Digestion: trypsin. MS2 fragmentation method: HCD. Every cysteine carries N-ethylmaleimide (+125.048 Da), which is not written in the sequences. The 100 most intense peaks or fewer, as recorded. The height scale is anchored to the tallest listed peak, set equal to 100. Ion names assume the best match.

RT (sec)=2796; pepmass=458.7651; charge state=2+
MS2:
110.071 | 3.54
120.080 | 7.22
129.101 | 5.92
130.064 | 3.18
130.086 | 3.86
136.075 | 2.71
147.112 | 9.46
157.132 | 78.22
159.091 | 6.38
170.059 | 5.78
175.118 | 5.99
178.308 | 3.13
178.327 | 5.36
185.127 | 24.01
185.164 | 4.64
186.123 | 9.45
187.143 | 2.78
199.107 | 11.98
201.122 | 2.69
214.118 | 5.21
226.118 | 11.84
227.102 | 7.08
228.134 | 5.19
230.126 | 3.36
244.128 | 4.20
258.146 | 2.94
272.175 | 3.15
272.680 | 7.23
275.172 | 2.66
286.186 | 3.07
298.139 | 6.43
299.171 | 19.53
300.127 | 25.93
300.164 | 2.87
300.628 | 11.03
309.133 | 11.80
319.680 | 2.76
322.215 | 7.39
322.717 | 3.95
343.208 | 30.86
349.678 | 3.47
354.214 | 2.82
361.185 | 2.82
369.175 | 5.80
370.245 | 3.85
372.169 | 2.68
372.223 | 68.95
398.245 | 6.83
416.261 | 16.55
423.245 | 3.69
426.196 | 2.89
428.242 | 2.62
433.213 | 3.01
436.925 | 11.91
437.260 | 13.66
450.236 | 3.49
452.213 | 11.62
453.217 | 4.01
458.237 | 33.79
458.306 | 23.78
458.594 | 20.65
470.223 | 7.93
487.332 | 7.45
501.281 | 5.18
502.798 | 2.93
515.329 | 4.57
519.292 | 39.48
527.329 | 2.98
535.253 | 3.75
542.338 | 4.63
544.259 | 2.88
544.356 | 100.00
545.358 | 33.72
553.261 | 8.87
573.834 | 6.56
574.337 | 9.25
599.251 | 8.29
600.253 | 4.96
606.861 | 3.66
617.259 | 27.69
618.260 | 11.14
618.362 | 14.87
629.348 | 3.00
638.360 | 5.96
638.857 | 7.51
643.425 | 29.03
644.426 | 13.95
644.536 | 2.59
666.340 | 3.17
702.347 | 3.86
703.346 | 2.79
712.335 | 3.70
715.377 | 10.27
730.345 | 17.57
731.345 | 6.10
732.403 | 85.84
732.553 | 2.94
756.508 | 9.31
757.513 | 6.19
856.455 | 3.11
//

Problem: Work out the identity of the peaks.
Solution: 147.112 y1 +K, 275.172 y2 +Q, 372.223 y3 +P, 519.292 y4 +F, 618.362 y5 +V, 732.403 y6 +N, 423.245 y7^2 +L, 185.127 b2 +AL, 299.171 b3 +N, 398.245 b4 +V, 129.101 y1-H2O, 130.086 y1-NH3, 258.146 y2-NH3, 354.214 y3-H2O, 501.281 y4-H2O, 715.377 y6-NH3, 157.132 a2, 370.245 a4, 361.185 internal-NVF, 458.237 internal-NVFP, 120.080 imm(F)

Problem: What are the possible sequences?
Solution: ALNVFPQK (confidence 99%)

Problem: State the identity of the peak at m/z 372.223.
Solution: For m/z 372.223, the assignment is y3: the last 3 residues (PQK), charge 1+.

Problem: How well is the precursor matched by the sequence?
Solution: The deviation from the calculated m/z of 458.7662 is -2.3 ppm.

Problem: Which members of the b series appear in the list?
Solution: b2, b3 and b4.